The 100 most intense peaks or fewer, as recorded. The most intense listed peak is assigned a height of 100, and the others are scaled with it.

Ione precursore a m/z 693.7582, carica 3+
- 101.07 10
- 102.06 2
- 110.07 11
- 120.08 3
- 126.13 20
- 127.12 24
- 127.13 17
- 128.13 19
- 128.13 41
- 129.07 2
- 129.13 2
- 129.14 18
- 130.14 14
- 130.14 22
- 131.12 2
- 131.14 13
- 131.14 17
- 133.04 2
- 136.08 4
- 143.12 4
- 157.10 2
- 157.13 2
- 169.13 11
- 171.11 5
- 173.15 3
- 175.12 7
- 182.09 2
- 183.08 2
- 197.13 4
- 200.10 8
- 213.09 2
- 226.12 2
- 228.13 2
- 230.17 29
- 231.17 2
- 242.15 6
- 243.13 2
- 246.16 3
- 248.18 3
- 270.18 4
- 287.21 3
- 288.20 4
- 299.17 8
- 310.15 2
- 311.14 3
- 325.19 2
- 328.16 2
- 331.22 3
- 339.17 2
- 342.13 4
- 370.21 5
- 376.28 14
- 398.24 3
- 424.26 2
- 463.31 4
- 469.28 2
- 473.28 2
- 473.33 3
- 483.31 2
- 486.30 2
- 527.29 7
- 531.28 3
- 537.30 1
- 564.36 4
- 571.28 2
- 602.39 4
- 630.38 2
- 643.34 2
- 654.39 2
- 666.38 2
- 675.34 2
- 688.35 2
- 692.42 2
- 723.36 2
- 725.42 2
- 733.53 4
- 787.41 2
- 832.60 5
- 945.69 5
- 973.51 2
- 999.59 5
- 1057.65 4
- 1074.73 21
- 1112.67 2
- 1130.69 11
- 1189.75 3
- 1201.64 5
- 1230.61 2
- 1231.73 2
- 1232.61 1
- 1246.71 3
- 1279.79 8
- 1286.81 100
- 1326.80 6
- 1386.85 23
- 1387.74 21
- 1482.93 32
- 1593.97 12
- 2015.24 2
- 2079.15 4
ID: VGLQAQPVPDEIVK[TMT6plex]K[TMT6plex]
Reliability: confident
Modified residues: a TMT 6/10/11-plex tag on K14 and a TMT 6/10/11-plex tag on K15; Molecular formula: C89[13C]8H165N21[15N]2O26; Calculated monoisotopic mass: 2078.2505 Da; Precursor mass error: +1.1 ppm; Share of listed intensity explained: 65%; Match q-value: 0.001; From protein: Ankyrin-3 (ANK3, Q12955); Taxon: Homo sapiens; Order not shown by the fragments: V1-G2, P7-V8
Peak labels:
376.28: y(1)+ +K[TMT6plex]
733.53: y(2)+ +K[TMT6plex]
832.60: y(3)+ +V
945.69: y(4)+ +I
1074.73: y(5)+ +E
1189.75: y(6)+ +D
1286.81: y(7)+ +P
1482.93: y(9)+ +PV
157.10: b(2)+ +VG
270.18: b(3)+ +L
398.24: b(4)+ +Q
469.28: b(5)+ +A
1593.97: y(10)-NH3+
299.17: internal-GLQ
325.19: internal-QPV
328.16: internal-QAQ
342.13: internal-PDE
370.21: internal-GLQA
101.07: imm Q
102.06: imm E
230.17: cleaved tag
126.13: reporter ion
127.12: reporter ion
127.13: reporter ion
128.13: reporter ion
128.13: reporter ion
129.13: reporter ion
129.14: reporter ion
130.14: reporter ion
130.14: reporter ion
131.14: reporter ion
131.14: reporter ion
231.17: cleaved tag M+1

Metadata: Sample organism: Homo sapiens. Conditions of this sample: material: esophageal biopsy; multiplexed: Barrett's esophagus, paired adjacent normal and non-Barrett's control biopsies. The digest was prepared with trypsin. Acquired on Q Exactive HF-X. Peaks come from MaxQuant's processed lists, in which most multiply charged fragments are given as 1+.